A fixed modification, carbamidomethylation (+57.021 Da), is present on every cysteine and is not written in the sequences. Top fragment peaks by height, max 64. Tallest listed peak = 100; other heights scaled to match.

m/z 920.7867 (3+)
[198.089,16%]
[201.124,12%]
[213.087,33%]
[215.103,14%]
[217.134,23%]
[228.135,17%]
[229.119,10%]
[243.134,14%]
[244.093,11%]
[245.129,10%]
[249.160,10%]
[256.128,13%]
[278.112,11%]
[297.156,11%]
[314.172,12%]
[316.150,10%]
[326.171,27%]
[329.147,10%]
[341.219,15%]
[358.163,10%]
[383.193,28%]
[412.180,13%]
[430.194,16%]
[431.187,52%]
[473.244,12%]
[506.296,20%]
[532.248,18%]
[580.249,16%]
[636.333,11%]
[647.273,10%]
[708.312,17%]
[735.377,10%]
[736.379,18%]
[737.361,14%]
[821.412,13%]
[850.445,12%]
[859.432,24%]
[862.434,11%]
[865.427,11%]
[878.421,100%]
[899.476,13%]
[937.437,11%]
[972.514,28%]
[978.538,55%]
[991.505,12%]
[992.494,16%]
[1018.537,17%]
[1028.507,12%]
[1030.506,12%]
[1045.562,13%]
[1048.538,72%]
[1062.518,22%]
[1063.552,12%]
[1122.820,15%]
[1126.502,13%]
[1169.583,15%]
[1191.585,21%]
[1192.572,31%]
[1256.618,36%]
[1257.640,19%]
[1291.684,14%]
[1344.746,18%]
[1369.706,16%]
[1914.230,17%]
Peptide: HNALLADIEAYGSTIEALGIQASSCR [90%]
PTMs: only the fixed ones | Monoisotopic mass: 2759.3548 Da | Precursor mass error: -6.0 ppm | Explained intensity: 25% | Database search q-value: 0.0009 | Taxon: Schistosoma mansoni | Stretches of unproven order: H1-D7, I8-A10, Y11-I15, G19-I20, A22-R26
Ions assigned: int. IEA (314.172) | int. DIE (358.163) | y5 (580.249) | y6 (708.312) | b7 (735.377) | y8 (878.421) | y9 (991.505) | b20-17^2 (1018.537) | b10 (1048.538) | y10 (1062.518) | y11 (1191.585)

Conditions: Sample species: Schistosoma mansoni. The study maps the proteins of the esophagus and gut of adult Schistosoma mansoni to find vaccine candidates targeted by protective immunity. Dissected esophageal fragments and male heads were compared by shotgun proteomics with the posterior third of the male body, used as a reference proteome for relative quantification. Recorded for this sample: material: male head; time: adult, 45 days after mouse infection; sex: male. The digestion used trypsin.